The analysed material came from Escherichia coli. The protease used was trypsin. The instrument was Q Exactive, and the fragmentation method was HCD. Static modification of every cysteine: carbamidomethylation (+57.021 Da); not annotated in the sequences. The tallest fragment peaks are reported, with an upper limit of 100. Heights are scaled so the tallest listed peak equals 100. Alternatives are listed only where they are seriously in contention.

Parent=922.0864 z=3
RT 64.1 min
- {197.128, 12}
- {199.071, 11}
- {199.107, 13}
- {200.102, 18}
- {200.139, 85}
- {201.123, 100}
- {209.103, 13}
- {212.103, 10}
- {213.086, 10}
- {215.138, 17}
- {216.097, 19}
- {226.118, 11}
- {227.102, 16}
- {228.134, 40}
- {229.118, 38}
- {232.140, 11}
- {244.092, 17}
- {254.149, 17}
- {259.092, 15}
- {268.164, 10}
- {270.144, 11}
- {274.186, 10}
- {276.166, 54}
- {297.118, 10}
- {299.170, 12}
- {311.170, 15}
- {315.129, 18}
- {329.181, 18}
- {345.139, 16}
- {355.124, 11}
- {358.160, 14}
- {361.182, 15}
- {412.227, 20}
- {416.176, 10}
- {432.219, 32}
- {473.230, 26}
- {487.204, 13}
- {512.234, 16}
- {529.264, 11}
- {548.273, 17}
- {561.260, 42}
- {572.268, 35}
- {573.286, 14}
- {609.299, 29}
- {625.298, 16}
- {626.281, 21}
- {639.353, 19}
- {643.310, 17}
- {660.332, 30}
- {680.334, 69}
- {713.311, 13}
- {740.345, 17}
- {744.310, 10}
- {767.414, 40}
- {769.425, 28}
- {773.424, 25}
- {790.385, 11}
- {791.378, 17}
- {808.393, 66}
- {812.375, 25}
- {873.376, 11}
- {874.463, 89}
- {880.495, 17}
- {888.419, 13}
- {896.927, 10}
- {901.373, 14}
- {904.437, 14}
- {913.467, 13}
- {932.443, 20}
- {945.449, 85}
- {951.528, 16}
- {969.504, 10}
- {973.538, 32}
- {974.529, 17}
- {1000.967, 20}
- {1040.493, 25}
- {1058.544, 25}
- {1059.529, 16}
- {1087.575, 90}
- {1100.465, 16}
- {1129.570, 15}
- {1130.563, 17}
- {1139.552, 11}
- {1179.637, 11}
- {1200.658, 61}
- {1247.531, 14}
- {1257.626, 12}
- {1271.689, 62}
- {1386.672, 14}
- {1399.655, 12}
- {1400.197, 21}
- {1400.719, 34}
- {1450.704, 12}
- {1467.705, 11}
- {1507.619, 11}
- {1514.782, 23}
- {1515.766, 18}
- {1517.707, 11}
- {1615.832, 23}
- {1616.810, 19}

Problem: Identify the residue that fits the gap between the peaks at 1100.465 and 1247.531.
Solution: Here the gap is 147.066, a match for phenylalanine (F) with its residue mass of 147.068.

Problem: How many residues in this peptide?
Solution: Peptide length = 23 residues.

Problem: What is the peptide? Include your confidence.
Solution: DIEENYHAQFMEQALHQAGFETR, 99%

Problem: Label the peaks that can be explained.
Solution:
mz,ion
201.123,a2
229.118,b2
276.166,y2
358.160,b3
473.230,y8++
487.204,b4
609.299,y5
680.334,y6
790.385,y7-H2O
791.378,y7-NH3
808.393,y7
873.376,a7
888.419,y15-NH3++
896.927,y15++
901.373,b7
932.443,y16++
945.449,y8
1000.967,y17++
1058.544,y9
1100.465,b9
1129.570,y10
1247.531,b10
1257.626,y11
1386.672,y12
1507.619,b12
1517.707,y13

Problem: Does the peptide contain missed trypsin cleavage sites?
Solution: There are none.